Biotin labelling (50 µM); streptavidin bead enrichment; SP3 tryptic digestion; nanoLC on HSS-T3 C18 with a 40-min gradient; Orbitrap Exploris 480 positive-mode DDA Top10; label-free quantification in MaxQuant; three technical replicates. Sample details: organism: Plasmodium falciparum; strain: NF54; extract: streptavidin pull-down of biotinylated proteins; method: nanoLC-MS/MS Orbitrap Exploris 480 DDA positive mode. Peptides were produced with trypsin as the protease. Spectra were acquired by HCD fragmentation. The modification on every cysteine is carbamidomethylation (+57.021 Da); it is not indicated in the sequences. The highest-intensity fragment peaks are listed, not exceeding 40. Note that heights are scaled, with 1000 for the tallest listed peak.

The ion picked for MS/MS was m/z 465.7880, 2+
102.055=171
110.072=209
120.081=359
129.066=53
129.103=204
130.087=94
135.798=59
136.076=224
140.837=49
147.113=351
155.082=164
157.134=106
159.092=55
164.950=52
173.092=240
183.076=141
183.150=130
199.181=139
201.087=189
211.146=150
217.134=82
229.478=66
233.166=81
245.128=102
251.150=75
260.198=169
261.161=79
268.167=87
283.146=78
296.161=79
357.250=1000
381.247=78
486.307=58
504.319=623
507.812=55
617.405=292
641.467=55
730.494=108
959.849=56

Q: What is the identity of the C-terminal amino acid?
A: It is lysine (K).

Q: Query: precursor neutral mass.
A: 929.561 Da, where the mass equals 2 times (m/z − 1.00728).

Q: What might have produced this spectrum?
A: EAIIFPLK
ID confidence: confident

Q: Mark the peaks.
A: 357.250: y3; 504.319: y4; 120.081: Imm-F; 147.113: y1; 617.405: y5; 173.092: a2; 129.103: y1-H2O; 201.087: b2; 102.055: a1; 260.198: y2; 211.146: int PL; 183.076: b2-H2O; 183.150: int PL-CO; 730.494: y6; 245.128: int FP; 130.087: y1-NH3; 217.134: int FP-CO; 233.166: int IF-CO; 296.161: b3-H2O; 261.161: int IF; 486.307: y4-H2O

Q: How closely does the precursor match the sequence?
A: The mass error is +3.1 ppm, as the calculated m/z is 465.7866.